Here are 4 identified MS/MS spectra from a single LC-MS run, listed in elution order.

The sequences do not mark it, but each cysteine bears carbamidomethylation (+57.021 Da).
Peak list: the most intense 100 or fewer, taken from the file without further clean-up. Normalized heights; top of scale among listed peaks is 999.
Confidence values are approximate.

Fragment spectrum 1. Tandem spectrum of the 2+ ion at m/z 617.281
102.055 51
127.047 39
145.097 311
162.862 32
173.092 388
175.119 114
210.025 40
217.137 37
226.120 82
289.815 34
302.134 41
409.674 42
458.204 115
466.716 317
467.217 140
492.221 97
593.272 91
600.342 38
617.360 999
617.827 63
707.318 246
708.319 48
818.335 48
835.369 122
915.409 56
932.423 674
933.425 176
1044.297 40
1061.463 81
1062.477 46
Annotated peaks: 175.119: y1 +R | 492.221: y4 +GME | 593.272: y5 +T | 707.318: y6 +N | 835.369: y7 +Q | 932.423: y8 +P | 466.716: y8++ | 1061.463: y9 +E | 173.092: b2 +TA | 302.134: b3 +E | 818.335: y7-NH3 | 409.674: y7-NH3++ | 915.409: y8-NH3 | 458.204: y8-NH3++ | 145.097: a2 | 226.120: int(PQ) | 102.055: immonium E | 467.217: y8++ iso1 | 708.319: y6 iso1 | 933.425: y8 iso1
Peptide: TAEPQNTGMER
Conf.: almost certain
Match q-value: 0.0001

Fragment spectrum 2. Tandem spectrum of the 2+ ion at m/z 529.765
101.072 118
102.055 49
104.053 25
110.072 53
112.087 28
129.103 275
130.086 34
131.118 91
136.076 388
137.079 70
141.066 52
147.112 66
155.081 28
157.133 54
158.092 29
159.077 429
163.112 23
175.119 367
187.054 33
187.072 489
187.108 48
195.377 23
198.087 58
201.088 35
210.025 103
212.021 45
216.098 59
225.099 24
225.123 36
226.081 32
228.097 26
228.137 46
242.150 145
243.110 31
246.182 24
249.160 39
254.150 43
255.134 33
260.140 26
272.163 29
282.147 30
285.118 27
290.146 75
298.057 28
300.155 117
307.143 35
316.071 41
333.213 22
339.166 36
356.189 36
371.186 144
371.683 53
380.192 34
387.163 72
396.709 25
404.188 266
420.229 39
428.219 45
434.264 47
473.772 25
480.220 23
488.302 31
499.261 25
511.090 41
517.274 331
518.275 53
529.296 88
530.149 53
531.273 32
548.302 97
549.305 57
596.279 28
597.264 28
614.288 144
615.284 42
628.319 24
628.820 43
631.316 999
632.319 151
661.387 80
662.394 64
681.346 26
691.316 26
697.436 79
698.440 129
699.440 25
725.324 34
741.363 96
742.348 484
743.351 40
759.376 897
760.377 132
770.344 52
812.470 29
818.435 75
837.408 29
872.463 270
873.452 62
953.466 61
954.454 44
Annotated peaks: 175.119: y1 +R | 290.146: y2 +D | 404.188: y3 +N | 517.274: y4 +L | 631.316: y5 +N | 759.376: y6 +Q | 380.192: y6++ | 872.463: y7 +L | 187.072: b2 +DA | 300.155: b3 +L | 428.219: b4 +Q | 158.092: y1-NH3 | 387.163: y3-NH3 | 499.261: y4-H2O | 614.288: y5-NH3 | 741.363: y6-H2O | 742.348: y6-NH3 | 371.186: y6-H2O++ | 282.147: b3-H2O | 159.077: a2 | 272.163: a3 | 228.137: int(NL) | 242.150: int(LQ) | 243.110: int(QN) | 101.072: immonium Q | 112.087: immonium R-NH3 | 518.275: y4 iso1 | 632.319: y5 iso1 | 743.351: y6-NH3 iso1 | 760.377: y6 iso1
Peptide: DALQNLNDR
Conf.: almost certain
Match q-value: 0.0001

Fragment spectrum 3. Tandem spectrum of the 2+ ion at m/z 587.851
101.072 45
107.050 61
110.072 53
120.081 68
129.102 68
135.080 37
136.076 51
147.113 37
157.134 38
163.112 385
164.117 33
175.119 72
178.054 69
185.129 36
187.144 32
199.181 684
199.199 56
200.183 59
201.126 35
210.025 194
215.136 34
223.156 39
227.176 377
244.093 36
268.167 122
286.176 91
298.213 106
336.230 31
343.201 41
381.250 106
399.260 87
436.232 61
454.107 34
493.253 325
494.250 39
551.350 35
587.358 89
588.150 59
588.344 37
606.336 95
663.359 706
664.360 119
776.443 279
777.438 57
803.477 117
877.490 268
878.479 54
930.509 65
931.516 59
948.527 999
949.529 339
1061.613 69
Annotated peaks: 175.119: y1 +R | 436.232: y4 +GFG | 493.253: y5 +G | 606.336: y6 +I | 663.359: y7 +G | 776.443: y8 +L | 877.490: y9 +T | 948.527: y10 +A | 1061.613: y11 +I | 227.176: b2 +II | 298.213: b3 +A | 399.260: b4 +T | 930.509: y10-H2O | 381.250: b4-H2O | 199.181: a2 | 157.134: int(IA-CO) | 185.129: int(IA) | 268.167: int(IAT-H2O) | 286.176: int(IAT) | 343.201: int(ATLG) | 120.081: immonium F | 200.183: a2 iso1 | 664.360: y7 iso1 | 931.516: y10-H2O iso1 | 949.529: y10 iso1
Peptide: IIATLGIGGFGR
Conf.: almost certain
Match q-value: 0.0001

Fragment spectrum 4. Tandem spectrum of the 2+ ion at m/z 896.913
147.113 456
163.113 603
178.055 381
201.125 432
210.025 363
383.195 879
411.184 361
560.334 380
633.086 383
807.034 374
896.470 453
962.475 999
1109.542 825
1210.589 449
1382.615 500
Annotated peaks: 147.113: y1 +K | 560.334: y5 | 962.475: y9 | 1109.542: y10 +F | 1210.589: y11 +T | 411.184: b4
Peptide: (pyro)-QADIGDTFDDTATQAIK
Conf.: highly likely
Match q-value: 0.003

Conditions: Digestion of the proteins employed trypsin. Acquisition details: instrument Q Exactive, fragmentation HCD.